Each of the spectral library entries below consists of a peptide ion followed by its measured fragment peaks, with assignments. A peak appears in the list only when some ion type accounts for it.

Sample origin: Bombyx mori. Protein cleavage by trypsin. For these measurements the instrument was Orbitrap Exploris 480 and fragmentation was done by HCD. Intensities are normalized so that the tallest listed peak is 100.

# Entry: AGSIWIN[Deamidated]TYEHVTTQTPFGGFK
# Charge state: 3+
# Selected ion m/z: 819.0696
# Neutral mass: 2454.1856
#Peak m/z,Int.,Annotation
198.088,44,b3-H2O
216.098,71,b3
272.176,58,internal IW-CO
300.172,26,internal IW
311.172,44,b4-H2O
408.225,33,y4
487.268,21,a5
515.263,32,b5
652.347,94,y6
660.338,28,y12++
753.396,36,y7
856.921,23,y15++
881.448,20,y8
914.431,81,y16++
970.975,41,y17++
982.501,31,y9
1064.017,31,y18++
1083.549,100,y10
1182.617,44,y11
1319.679,34,y12
How sure: 98%